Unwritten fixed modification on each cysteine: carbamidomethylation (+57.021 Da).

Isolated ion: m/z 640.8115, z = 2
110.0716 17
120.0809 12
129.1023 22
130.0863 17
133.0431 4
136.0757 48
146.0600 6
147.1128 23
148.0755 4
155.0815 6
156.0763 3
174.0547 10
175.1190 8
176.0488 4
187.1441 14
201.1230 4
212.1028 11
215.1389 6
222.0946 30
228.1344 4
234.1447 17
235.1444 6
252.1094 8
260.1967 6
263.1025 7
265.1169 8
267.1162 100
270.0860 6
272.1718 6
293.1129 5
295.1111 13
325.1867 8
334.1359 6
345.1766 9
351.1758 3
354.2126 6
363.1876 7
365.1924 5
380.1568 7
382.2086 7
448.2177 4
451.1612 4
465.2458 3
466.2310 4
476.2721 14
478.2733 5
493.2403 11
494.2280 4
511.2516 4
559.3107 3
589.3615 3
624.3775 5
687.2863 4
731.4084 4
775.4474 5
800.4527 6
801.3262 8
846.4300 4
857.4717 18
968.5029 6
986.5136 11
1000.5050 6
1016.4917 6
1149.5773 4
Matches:
1. MYEGPNIIESK - 0.99
Modifications: none | Intensity explained: 57% | Bond coverage: 9 of 10 | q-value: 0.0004 | Measured neutral mass: 1279.608 Da
Marked peaks:
- y1-18, 129.1023
- y1-17, 130.0863
- imm Y, 136.0757
- y1, 147.1128
- internal GP, 155.0815
- internal PN, 212.1028
- internal NI, 228.1344
- y2, 234.1447
- internal YE-28, 265.1169
- a2, 267.1162
- internal YE, 293.1129
- b2, 295.1111
- internal PNI, 325.1867
- y3-18, 345.1766
- y3, 363.1876
- internal GPNI, 382.2086
- y4, 476.2721
- y5, 589.3615
- y7, 800.4527
- y8, 857.4717
- y9-18, 968.5029
- y9, 986.5136
- y10, 1149.5773

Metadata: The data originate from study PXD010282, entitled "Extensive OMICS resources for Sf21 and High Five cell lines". Species listed for the study: Spodoptera frugiperda and Trichoplusia ni. The protein sample was treated with trypsin for digestion. Fragments with a clear isotope pattern were recalculated as singly charged ions.